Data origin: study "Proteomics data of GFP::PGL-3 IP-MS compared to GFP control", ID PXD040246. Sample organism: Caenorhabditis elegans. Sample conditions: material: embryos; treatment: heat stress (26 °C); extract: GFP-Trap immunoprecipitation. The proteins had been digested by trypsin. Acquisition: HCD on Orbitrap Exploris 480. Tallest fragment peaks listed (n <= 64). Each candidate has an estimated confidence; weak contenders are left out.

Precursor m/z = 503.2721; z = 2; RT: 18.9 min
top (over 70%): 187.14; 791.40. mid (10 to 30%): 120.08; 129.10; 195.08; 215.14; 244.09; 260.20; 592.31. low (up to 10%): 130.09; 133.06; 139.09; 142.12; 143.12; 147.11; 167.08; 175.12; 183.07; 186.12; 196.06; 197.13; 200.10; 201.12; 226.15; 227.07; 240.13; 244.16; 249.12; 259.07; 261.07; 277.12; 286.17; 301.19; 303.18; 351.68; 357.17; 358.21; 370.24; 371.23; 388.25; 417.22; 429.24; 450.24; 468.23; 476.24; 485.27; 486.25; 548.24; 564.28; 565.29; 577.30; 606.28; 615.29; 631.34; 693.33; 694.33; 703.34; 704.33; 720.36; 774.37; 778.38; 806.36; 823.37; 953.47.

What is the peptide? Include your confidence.
TIAQYAGGPK
Match confidence: almost certain, 99%

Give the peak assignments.
y1-H2O at 129.10, y1-NH3 at 130.09, y1 at 147.11, a2 at 187.14, b2-H2O at 197.13, int. AQ at 200.10, b2 at 215.14, y2-H2O at 226.15, y2 at 244.16, b3 at 286.17, y3 at 301.19, y4 at 358.21, y5 at 429.24, y6 at 592.31, y7-NH3 at 703.34, y7 at 720.36, y8-NH3 at 774.37, y8 at 791.40

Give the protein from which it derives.
UDP-glucose 6-dehydrogenase (sqv-4, Q19905), residues 120 to 129.